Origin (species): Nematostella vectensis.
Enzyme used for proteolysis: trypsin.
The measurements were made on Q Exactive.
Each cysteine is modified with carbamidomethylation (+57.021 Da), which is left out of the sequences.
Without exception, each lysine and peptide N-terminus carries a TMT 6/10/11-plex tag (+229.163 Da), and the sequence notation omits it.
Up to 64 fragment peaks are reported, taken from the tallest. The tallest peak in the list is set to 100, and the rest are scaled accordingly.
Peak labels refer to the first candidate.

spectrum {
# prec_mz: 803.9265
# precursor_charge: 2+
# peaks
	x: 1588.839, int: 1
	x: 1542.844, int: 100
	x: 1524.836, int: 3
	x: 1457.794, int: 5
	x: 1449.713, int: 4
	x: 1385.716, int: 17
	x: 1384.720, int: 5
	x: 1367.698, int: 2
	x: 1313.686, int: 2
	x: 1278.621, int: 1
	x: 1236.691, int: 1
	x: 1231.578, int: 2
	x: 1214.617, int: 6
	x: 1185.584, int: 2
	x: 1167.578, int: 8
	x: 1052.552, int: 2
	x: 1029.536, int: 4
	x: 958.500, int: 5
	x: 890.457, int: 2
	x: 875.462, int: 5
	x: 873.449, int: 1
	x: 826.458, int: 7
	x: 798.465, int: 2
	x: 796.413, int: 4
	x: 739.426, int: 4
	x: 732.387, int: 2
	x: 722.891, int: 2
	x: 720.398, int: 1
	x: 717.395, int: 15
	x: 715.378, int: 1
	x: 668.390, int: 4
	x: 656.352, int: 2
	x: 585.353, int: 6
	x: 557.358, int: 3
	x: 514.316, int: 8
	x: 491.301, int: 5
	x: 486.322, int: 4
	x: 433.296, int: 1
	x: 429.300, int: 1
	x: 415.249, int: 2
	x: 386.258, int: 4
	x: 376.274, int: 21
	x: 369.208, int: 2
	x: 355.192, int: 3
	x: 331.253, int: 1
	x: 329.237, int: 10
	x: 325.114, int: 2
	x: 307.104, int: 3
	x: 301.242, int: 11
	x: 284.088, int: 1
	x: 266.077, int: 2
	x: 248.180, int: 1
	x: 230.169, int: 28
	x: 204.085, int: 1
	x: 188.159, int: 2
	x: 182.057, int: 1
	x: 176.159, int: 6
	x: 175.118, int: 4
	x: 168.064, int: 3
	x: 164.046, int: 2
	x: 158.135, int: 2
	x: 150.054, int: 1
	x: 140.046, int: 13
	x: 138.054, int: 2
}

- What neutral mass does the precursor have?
  The value is 1605.838 Da, the product of (m/z − 1.00728) and 2.

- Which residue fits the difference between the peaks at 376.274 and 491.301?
  The gap amounts to 115.027; the matching residue is aspartate (D) at residue mass 115.027.

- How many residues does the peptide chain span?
  Length: 11 residues.

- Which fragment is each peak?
  376.274 (y1 +K); 491.301 (y2 +D); 717.395 (y4 +PE); 875.462 (y6 +AS); 1278.621 (y10); 329.237 (b1 +V); 386.258 (b2 +G); 514.316 (b3 +Q); 585.353 (b4 +A); 732.387 (b5 +M[Oxidation]); 890.457 (b7 +AS); 1231.578 (b10 +PED); 958.500 (y7-CH4SO); 1029.536 (y8-CH4SO); 1214.617 (y10-CH4SO); 668.390 (b5-CH4SO); 739.426 (b6-CH4SO); 826.458 (b7-CH4SO); 1052.552 (b9-CH4SO); 1167.578 (b10-CH4SO); 301.242 (a1); 486.322 (a3); 557.358 (a4); 230.169 (tag ion)

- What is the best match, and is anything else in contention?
  VGQAM[Oxidation]ASPEDK 0.99

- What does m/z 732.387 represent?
  That's b5 at m/z 732.387, in other words the first 5 residues (VGQAM), charge 1+.